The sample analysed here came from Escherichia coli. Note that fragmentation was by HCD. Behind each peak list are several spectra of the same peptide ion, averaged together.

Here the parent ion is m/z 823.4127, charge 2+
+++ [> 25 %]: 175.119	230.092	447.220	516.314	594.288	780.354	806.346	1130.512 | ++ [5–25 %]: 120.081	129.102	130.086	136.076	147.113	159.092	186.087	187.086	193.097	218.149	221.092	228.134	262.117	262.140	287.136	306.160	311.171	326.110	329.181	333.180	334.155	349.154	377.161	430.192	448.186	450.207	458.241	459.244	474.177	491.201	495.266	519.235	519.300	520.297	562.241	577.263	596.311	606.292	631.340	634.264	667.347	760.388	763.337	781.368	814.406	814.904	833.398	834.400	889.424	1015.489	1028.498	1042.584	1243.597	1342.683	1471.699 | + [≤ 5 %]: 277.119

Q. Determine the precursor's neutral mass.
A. With 1.00728 as the proton mass, (m/z − 1.00728) × 2 = 1644.811 Da.

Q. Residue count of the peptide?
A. Number of residues: 13.

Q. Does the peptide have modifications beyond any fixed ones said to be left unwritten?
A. Yes, specifically cyclisation to pyroglutamate on Q1.

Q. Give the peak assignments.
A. 175.119 -> y1+; 516.314 -> y4+; 631.340 -> y5+; 760.388 -> y6+; 889.424 -> y7+; 1015.489 -> b8+; 1130.512 -> b9+; 1243.597 -> b10+; 1471.699 -> b12+; 287.136 -> y2-NH3+; 1028.498 -> y8-NH3+; 193.097 -> b2-H2O+; 814.406 -> precursor-H2O++; 814.904 -> precursor-NH3++; 136.076 -> Y immonium

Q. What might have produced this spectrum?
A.
* Q(pyro)VINYREEDLVER (confident)